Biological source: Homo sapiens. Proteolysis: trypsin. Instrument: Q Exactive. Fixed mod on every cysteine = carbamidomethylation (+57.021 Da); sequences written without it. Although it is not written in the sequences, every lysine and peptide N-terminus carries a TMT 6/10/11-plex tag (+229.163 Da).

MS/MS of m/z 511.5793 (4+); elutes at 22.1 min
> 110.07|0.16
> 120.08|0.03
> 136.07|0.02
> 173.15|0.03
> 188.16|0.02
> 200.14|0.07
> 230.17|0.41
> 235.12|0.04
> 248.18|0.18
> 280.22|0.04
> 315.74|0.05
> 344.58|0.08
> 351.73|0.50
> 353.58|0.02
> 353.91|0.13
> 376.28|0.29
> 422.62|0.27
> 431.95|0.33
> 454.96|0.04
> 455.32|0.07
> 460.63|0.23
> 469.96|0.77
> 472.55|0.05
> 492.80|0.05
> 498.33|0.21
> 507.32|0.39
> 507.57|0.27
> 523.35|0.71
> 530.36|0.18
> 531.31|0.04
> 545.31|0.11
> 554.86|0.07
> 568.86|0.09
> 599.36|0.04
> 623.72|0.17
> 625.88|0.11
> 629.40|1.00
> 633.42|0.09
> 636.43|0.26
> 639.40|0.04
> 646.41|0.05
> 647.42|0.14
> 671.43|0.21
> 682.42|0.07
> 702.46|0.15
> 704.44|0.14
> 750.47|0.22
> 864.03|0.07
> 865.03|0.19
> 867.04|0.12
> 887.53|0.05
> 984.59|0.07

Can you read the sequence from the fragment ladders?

The uncharged mass of the precursor at m/z 511.5793 (4+) is 2042.288 Da.

y series, reading in from the C-terminus, initial value water plus a proton (19.018):
y1 376.28: +357.26 = K(+229.16)
y2 523.35: +147.07 = F
y3 636.43: +113.08 = L/I
y4 750.47: +114.04 = N
y5 887.53: +137.06 = H
y6 984.59: +97.06 = P
Whole peptide (MH+) minus the last y ion: 1058.71 = a gap (residues unknown)

Partial sequence: <gap 1058.71>PHNLFK. Each L may be isoleucine.

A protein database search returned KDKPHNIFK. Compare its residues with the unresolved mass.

[TMT6plex]-K[TMT6plex]DK[TMT6plex] weighs 1058.706, for the gap of 1058.71.
Calculated mass 2042.281 Da; observed 2042.288 Da.

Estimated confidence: 99%
Peak assignments:
m/z 469.96: b6(3+)
m/z 523.35: y2
m/z 351.73: b2(2+)
m/z 230.17: whole tag
m/z 507.32: parent-NH3(4+)
m/z 431.95: b5(3+)
m/z 376.28: y1
m/z 507.57: parent-NH3(4+) iso1
m/z 636.43: y3
m/z 750.47: y4
m/z 671.43: y7(2+)
m/z 530.36: b3(2+)
m/z 110.07: immonium H
m/z 702.46: b2
m/z 647.42: b5(2+)
m/z 704.44: b6(2+)
m/z 353.91: b3(3+)
m/z 984.59: y6
m/z 887.53: y5
m/z 492.80: y6(2+)
m/z 235.12: int. PH
m/z 120.08: immonium F